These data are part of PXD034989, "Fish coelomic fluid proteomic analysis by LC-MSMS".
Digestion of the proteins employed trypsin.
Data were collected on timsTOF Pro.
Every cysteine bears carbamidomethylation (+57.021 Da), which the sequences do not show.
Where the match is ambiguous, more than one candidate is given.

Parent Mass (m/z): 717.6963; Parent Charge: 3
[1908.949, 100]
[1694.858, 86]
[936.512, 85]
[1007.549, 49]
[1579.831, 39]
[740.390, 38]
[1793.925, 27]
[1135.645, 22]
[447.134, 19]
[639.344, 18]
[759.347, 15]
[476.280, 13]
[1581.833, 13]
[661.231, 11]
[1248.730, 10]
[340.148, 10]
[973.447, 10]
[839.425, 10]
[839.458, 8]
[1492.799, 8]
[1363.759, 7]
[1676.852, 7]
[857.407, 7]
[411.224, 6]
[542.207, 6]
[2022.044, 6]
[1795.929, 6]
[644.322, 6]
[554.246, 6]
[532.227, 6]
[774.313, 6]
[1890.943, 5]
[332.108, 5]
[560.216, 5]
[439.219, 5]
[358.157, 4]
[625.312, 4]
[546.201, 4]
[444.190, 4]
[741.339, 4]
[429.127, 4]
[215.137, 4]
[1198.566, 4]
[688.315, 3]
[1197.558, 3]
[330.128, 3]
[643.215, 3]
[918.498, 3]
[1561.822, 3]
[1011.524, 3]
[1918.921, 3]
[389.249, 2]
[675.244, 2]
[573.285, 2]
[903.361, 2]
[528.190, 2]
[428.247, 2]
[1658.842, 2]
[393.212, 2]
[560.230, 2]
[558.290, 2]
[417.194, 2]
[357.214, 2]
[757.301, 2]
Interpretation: EIDVDSEDLKAPVTYSITR
Match probability: 0.99
Could also be: none close
Mods: none
Error: -3.4 ppm
Explained intensity: 82%
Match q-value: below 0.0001
Residues whose order the peaks leave open: I17-R19
Assigned peaks: {"a2": 215.137, "internal DVD": 330.128, "internal DSE": 332.108, "b3-H2O": 340.148, "internal DLK": 357.214, "b3": 358.157, "y3": 389.249, "y7-H2O 2+": 411.224, "internal DLKA": 428.247, "b4-H2O": 439.219, "internal DSED": 447.134, "y4": 476.280, "b5-H2O": 554.246, "y5": 639.344, "y6": 740.390, "y15-NH3 2+": 839.425, "y7": 839.458, "b8": 903.361, "y8-H2O": 918.498, "y8": 936.512, "y9": 1007.549, "y18 2+": 1011.524, "y10": 1135.645, "b11-H2O": 1197.558, "b11-H2O isotope": 1198.566, "y11": 1248.730, "y12": 1363.759, "y13": 1492.799, "y14-H2O": 1561.822, "y14": 1579.831, "y15-H2O": 1676.852, "y15": 1694.858, "y16": 1793.925, "y17-H2O": 1890.943, "y17": 1908.949, "y18": 2022.044}